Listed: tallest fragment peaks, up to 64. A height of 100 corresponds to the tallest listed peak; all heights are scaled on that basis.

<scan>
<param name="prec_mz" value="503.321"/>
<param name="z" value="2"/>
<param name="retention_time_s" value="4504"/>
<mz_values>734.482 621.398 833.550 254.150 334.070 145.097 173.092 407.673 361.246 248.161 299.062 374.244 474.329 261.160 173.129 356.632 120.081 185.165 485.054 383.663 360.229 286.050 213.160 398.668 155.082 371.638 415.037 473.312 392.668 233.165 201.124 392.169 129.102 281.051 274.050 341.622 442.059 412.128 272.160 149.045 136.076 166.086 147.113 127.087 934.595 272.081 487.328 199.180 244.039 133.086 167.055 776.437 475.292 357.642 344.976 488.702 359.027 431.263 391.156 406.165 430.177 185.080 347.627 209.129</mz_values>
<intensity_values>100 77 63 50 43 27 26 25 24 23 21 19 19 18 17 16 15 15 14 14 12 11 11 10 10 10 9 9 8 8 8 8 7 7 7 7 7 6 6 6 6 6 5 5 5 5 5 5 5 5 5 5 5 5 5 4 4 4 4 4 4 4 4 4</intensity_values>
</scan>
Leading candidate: ATVLFIITK
How sure: 0.50
Alternative assignments: ATVIFIITK [0.50]
The I/L forms fit the peaks equally well.
Ion assignments, assuming the first: 120.081 imm F | 129.102 y_1-H2O | 145.097 a_2 | 147.113 y_1 | 155.082 b_2-H2O | 173.092 b_2 | 173.129 int. TV-CO | 185.165 int. VL-CO | 201.124 int. TV | 213.160 int. VL | 233.165 int. LF-CO | 248.161 y_2 | 254.150 b_3-H2O | 261.160 int. LF | 272.160 b_3 | 360.229 int. VLF | 361.246 y_3 | 374.244 int. LFI | 473.312 int. VLFI | 474.329 y_4 | 475.292 int. FIIT | 487.328 int. LFII | 621.398 y_5 | 734.482 y_6 | 833.550 y_7 | 934.595 y_8

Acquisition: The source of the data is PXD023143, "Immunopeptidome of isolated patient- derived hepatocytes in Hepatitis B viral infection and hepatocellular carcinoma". The sample was obtained from Homo sapiens. Conditions of this sample: extract: HLA-I bound peptides (immunoprecipitation). Proteolytic digestion was not part of the sample preparation. How were the spectra acquired? On Orbitrap Fusion Lumos, using HCD.